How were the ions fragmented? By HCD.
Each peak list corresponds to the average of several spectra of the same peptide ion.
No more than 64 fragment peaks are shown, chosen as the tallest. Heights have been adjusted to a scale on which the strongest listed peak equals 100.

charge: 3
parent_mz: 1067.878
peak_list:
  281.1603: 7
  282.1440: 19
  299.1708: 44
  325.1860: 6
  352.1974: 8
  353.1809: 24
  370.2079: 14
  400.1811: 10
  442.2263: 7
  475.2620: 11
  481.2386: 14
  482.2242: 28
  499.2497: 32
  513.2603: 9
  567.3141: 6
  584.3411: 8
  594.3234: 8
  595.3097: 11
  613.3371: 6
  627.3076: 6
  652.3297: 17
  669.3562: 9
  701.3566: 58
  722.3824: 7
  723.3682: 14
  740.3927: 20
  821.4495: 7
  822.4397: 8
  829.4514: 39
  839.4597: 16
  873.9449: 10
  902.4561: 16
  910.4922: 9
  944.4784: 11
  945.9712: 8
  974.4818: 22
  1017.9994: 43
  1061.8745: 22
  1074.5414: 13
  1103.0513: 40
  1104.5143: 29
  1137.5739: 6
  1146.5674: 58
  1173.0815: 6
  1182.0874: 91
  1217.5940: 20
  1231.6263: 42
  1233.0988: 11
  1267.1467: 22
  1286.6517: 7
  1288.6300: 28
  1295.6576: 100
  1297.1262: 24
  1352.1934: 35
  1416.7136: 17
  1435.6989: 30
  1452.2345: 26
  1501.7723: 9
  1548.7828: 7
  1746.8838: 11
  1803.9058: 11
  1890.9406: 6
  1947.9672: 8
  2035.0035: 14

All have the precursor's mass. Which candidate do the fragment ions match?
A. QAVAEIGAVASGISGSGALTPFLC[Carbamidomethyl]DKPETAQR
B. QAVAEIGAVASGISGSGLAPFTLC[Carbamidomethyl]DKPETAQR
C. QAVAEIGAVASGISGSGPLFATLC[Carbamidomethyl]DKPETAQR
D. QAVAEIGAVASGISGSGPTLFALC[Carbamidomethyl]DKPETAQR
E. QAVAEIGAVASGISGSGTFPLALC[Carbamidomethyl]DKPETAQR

D

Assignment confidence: confident, 99%
Annotated peaks:
1295.6576 → y26^2
1182.0874 → y23^2
1146.5674 → y22^2
701.3566 → y6
299.1708 → b3
1017.9994 → y19^2
1231.6263 → y24^2
1103.0513 → y21^2
829.4514 → y7
1352.1934 → y27^2
499.2497 → b5
1435.6989 → y12
1104.5143 → y9
1288.6300 → y11
482.2242 → b5-17
1452.2345 → y29^2
353.1809 → b4-17
1061.8745 → p-18^3
1267.1467 → y25^2
974.4818 → y18^2
740.3927 → b8
1217.5940 → y10
282.1440 → b3-17
1416.7136 → y28^2
652.3297 → b7-17
902.4561 → y16^2
839.4597 → b9
370.2079 → b4
723.3682 → b8-17
481.2386 → b5-18
2035.0035 → y19
1074.5414 → y20^2
1803.9058 → y16
1746.8838 → y15
944.4784 → y8
595.3097 → b6-17
475.2620 → y4
873.9449 → y15^2
910.4922 → b10
669.3562 → b7
1501.7723 → y30^2
594.3234 → b6-18
945.9712 → y17^2
1947.9672 → y18
822.4397 → b9-17
352.1974 → b4-18
821.4495 → b9-18
281.1603 → b3-18
1286.6517 → y26-18^2
722.3824 → b8-18
1548.7828 → y13
1173.0815 → y23-18^2
1890.9406 → y17